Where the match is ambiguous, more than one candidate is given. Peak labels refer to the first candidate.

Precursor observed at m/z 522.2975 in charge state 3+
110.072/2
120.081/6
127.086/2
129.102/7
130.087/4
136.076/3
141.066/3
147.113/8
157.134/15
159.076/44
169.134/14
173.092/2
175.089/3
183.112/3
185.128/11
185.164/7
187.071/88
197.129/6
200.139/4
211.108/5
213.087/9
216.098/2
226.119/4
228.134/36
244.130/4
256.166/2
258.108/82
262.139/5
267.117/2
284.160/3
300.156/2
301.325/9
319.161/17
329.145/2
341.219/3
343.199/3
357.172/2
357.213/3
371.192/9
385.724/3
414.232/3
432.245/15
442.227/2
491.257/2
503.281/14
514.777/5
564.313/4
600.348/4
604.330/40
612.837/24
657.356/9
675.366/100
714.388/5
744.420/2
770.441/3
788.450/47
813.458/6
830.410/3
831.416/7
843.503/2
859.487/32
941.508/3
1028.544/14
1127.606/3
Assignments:
mz,ion
147.113,y1
600.348,y5
714.388,y6
813.458,y7
941.508,y8
1028.544,y9
514.777,y9²⁺
1127.606,y10
564.313,y10²⁺
612.837,y11²⁺
228.134,b2
341.219,b3
129.102,y1-H2O
130.087,y1-NH3
604.330,y11-NH3²⁺
211.108,b2-NH3
200.139,a2
284.160,int PVS
414.232,int VSQV
Interpretation: LNIPVSQVNPREAK
Confidence: very high
Chemical formula: C68H117N21O21
Calculated monoisotopic mass: 1563.8733 Da
Mass error: -1.7 ppm
Explained intensity: 23%
Bonds covered: 9 of 13
Species: Mus musculus
Observed mass: 1563.871 Da
Residues the ladder does not order: L1-N2, P10-A13
Probable second peptide in the scan: DAALATALGDK/2 at m/z 523.28, with b2 187.071, b3 258.108, y2 262.139, y3 319.161, b4 371.192, y4 432.245, b5 442.227, y5 503.281, y7 675.366, y8 788.450, y9 859.487

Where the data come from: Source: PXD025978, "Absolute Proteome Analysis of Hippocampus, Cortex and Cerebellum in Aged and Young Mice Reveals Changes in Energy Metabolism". Taxonomy: Mus musculus. Experimental condition: strain: C57BL/10J; extract: SDS lysate, MED FASP LysC and trypsin digest. The digest was prepared with trypsin. Recorded with HCD fragmentation (instrument: Q Exactive HF).